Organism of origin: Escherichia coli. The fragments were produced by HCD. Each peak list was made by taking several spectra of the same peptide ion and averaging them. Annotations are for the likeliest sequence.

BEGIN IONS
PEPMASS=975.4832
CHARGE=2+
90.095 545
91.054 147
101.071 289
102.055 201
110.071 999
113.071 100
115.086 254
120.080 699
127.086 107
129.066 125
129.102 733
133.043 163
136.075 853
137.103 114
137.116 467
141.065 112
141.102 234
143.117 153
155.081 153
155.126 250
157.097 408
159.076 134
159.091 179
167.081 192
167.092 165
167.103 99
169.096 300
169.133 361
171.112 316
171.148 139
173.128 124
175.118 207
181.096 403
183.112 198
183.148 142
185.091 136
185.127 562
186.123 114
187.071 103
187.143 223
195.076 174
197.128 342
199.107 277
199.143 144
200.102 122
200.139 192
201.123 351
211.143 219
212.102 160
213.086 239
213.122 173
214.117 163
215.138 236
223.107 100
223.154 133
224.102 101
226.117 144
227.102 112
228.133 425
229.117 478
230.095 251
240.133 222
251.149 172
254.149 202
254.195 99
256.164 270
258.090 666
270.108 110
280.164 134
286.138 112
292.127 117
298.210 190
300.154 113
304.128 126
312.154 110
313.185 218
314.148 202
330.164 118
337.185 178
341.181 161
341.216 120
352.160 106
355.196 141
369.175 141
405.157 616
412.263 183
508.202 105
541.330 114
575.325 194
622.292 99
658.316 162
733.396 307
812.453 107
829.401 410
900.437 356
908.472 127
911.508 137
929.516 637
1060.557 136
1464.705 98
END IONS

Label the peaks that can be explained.
155.126 y1, 254.195 y2, 412.263 y4, 575.325 y5, 733.396 y7, 929.516 y9, 1060.557 y10, 1464.705 y13, 157.097 b2, 256.164 b3, 137.116 y1-H2O, 911.508 y9-H2O, 129.102 a2, 254.149 int(PVG), 312.154 int(VET-H2O), 330.164 int(VET), 355.196 int(PVGT), 405.157 int(PC(cam)F), 102.055 immonium E, 120.080 immonium F, 133.043 immonium C(cam), 136.075 immonium Y

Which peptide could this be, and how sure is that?
GVVETPC(cam)FMPVGTYGTVK(+8)
Est. probability: 0.99
Runners-up: n/a

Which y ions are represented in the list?
y1, y2, y4, y5, y7, y9, y10 and y13.

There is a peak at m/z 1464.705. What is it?
The peak at m/z 1464.705 comes from y13, that is, the last 13 residues (PCFMPVGTYGTVK), charge 1+.

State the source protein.
Queuine tRNA-ribosyltransferase (tgt, P0A847), residues 22 to 39.

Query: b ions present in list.
b2 and b3.